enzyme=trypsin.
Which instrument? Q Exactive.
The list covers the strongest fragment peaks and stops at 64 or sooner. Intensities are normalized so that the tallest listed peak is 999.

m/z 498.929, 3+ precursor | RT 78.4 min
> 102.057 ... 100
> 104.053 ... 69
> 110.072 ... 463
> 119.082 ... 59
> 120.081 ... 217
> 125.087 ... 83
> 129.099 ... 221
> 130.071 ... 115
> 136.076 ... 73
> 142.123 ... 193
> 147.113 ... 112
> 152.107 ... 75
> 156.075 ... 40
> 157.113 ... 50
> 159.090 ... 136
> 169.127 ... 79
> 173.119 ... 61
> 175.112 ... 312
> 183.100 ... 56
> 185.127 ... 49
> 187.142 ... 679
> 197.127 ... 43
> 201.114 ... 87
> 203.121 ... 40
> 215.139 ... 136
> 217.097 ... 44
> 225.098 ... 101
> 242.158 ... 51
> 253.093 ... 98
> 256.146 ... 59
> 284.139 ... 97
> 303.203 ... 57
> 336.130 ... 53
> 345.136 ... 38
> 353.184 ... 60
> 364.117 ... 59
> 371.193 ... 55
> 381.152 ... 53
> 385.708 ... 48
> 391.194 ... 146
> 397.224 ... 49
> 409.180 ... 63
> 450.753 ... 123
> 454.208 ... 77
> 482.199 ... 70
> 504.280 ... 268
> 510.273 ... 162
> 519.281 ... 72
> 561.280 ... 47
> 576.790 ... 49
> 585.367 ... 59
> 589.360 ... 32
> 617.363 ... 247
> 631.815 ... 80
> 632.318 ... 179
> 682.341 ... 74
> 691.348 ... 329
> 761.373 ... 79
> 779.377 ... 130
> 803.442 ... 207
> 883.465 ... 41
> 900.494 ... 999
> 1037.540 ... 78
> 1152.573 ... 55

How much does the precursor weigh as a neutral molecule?
Subtract 1.00728 from the m/z and multiply the result by 3: 1493.765 Da.

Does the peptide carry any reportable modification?
No modification to report.

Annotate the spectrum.
ion	m/z
y3	391.19
y4	504.28
y5	617.36
y6	803.44
y7	900.49
y7++	450.75
y8++	519.28
y9	1152.57
y9++	576.79
y11++	691.35
b2	215.14
y7-NH3	883.47
y8-H2O++	510.27
y10-H2O++	631.82
y11-H2O++	682.34
b2-H2O	197.13
a2	187.14
internal DH-CO	225.10
internal DH	253.09
internal PW-CO	256.15
internal PW	284.14
internal QDH	381.15
internal PWL	397.22
internal TQDH	482.20
imm. H	110.07
imm. W	159.09

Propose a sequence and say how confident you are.
LTQDHPWLLSER
Match probability: 99%
Alternative assignments: none found

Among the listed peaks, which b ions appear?
b2.

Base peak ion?
That's y7 at m/z 900.494, in other words the last 7 residues (PWLLSER), charge 1+.

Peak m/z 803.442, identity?
Assignment for m/z 803.442: y6, i.e. the last 6 residues (WLLSER), charge 1+.